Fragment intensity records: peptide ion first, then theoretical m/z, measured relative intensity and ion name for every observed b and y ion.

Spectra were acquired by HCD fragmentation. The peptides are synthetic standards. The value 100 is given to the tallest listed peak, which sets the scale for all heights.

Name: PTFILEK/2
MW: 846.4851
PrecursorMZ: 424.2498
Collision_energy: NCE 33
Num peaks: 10
147.113 61 y(1)
199.108 40 b(2)
276.155 60 y(2)
346.176 45 b(3)
389.239 100 y(3)
459.260 30 b(4)
502.324 41 y(4)
572.344 5 b(5)
649.392 61 y(5)
750.440 88 y(6)

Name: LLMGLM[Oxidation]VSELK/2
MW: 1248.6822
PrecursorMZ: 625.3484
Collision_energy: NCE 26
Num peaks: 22
147.113 5 y(1)
227.175 69 b(2)
260.197 8 y(2)
358.216 5 b(3)
389.239 3 y(3)
415.237 5 b(4)
418.233 2 y(7)^2
476.271 9 y(4)
512.264 95 y(9)^2
528.321 3 b(5)
568.806 16 y(10)^2
575.340 7 y(5)
675.357 2 b(6)
722.375 16 y(6)
774.425 3 b(7)
835.459 9 y(7)
861.457 1 b(8)
892.481 61 y(8)
990.500 2 b(9)
1023.521 100 y(9)
1103.584 2 b(10)
1136.605 6 y(10)

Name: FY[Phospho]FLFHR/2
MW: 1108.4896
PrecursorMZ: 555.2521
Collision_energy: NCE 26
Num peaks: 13
175.119 31 y(1)
312.178 41 y(2)
360.203 4 y(5)^2
391.105 84 b(2)
459.246 77 y(3)
481.718 31 y(6)^2
538.174 64 b(3)
572.330 42 y(4)
651.258 24 b(4)
719.399 100 y(5)
798.326 5 b(5)
935.385 10 b(6)
962.428 22 y(6)

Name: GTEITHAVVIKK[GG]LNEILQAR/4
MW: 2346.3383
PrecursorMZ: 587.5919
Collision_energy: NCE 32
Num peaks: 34
159.076 28 b(2)
175.119 13 y(1)
244.153 3 y(4)^2
246.156 9 y(2)
288.119 6 b(3)
374.215 37 y(3)
405.211 3 b(8)^2
454.745 6 b(9)^2
487.299 100 y(4)
583.328 18 b(15)^3
599.849 9 y(9)^2
600.383 35 y(5)
616.039 26 y(15)^3
649.721 34 y(16)^3
663.896 24 y(10)^2
687.416 24 y(17)^3
710.347 6 b(7)
720.438 25 y(11)^2
725.083 25 b(19)^3
729.425 21 y(6)
730.430 63 y(18)^3
752.946 4 b(13)^2
769.972 30 y(12)^2
809.415 11 b(8)
819.507 33 y(13)^2
843.468 26 y(7)
855.025 38 y(14)^2
874.489 7 b(15)^2
908.484 7 b(9)
923.555 8 y(15)^2
956.552 19 y(8)
974.079 8 y(16)^2
1198.690 9 y(9)
1326.785 3 y(10)

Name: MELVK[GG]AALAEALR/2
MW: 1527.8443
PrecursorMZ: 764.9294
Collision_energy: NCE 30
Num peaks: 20
175.119 10 y(1)
261.090 47 b(2)
359.240 6 y(3)
374.174 64 b(3)
473.243 13 b(4)
488.283 13 y(4)
528.812 26 y(9)^2
559.320 32 y(5)
578.346 29 y(10)^2
634.888 27 y(11)^2
672.404 29 y(6)
715.381 19 b(5)
743.441 61 y(7)
786.418 10 b(6)
814.478 100 y(8)
857.455 5 b(7)
970.539 8 b(8)
1056.616 78 y(9)
1155.684 24 y(10)
1268.769 9 y(11)